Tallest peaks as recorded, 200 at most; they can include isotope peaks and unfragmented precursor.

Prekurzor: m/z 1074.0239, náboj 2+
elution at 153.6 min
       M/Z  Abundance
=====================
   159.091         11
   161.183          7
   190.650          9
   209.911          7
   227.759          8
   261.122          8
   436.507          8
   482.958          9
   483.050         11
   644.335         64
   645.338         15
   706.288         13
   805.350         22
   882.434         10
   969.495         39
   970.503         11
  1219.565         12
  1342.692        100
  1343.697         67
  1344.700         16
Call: GGEFWEVPYLPIDPSDIGR [0.60]
Interpreted peaks:
159.091,immonium W
261.122,internal-PY
644.335,y6
645.338,y6 13C
706.288,b6
805.350,b7
969.495,y9
970.503,y9 13C
1342.692,y12
1343.697,y12 13C
1344.700,y12 13C2

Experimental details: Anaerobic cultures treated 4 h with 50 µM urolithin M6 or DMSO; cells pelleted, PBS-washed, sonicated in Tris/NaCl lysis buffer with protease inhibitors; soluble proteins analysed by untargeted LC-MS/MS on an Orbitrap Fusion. Recorded for this sample: material: cell lysate; treatment: vehicle (DMSO); time: 4 h. Enzymatic digestion was performed using trypsin. Spectrometer: Orbitrap Fusion.